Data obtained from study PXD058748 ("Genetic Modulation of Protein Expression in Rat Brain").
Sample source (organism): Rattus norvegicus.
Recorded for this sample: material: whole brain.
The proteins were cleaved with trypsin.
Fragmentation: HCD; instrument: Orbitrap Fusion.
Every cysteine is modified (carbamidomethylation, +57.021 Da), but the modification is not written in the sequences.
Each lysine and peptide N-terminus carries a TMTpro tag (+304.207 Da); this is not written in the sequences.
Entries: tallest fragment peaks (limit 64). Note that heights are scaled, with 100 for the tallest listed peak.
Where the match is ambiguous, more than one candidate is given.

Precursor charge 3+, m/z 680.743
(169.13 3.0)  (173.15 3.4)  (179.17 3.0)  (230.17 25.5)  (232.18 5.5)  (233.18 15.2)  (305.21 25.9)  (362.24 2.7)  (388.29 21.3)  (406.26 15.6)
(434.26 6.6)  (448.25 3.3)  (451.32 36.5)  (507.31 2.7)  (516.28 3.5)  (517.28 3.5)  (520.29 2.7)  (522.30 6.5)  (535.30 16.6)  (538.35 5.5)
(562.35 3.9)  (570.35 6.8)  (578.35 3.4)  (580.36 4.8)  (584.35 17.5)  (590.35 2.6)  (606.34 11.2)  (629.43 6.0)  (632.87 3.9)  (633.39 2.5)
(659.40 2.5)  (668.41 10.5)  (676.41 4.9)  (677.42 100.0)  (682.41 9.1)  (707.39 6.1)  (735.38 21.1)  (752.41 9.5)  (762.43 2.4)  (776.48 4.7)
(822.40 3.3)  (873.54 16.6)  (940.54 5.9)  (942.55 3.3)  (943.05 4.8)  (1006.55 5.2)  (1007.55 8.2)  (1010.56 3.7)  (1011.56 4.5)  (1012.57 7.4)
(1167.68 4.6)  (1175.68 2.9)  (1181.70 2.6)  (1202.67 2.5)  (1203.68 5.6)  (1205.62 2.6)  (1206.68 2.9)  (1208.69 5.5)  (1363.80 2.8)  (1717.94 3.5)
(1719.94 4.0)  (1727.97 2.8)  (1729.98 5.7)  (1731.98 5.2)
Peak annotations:
mz,ion
451.32,y1 +K
580.36,y2 +E
677.42,y3 +P
776.48,y4 +V
873.54,y5 +P
406.26,b1 +T
535.30,b2 +E
606.34,b3 +A
735.38,b4 +E
1167.68,b5 +K
584.35,b5++
632.87,b6++ +P
1363.80,b7 +V
682.41,b7++
562.35,y2-H2O
659.40,y3-H2O
507.31,a2
578.35,a3
707.39,a4
629.43,internal-KPV
633.39,internal-AEK
762.43,internal-EAEK
305.21,tag ion
Putative peptide: TEAEKPVPEK
Probability: 99%
PTMs: only the fixed ones
Backbone bonds with an ion: 9 of 9
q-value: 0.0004
Source protein: Protein piccolo (Pclo, Q9JKS6)
Location: 1116-1125
Observed mass: 2039.207 Da